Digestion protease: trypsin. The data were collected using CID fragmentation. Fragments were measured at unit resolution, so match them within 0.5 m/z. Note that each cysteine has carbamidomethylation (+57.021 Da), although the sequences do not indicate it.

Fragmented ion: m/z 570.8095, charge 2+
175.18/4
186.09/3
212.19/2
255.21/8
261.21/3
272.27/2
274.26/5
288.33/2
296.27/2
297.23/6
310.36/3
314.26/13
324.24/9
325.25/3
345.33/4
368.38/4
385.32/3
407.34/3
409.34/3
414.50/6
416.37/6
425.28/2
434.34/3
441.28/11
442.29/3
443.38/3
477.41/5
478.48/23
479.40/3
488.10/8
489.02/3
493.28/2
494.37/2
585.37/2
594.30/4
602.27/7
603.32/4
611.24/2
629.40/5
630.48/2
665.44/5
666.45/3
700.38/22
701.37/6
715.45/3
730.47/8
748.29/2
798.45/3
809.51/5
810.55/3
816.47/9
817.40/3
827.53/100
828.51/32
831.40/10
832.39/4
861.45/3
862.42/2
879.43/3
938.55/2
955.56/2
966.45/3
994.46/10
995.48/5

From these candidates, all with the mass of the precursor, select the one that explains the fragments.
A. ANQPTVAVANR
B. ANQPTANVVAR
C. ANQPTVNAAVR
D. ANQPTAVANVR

Answer: C
b and y ions matched: 11 for A, 11 for B, 14 for C and 11 for D.

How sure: 0.99
Fragment annotation:
- y1, 175.18
- b2, 186.09
- y2, 274.26
- b3-H2O, 296.27
- b3-NH3, 297.23
- b3, 314.26
- y3, 345.33
- y4, 416.37
- y9²⁺, 478.48
- b6-NH3, 594.30
- y6, 629.40
- y6 M+1, 630.48
- y7, 730.47
- y8-H2O, 809.51
- y8, 827.53
- y8 M+1, 828.51
- y9, 955.56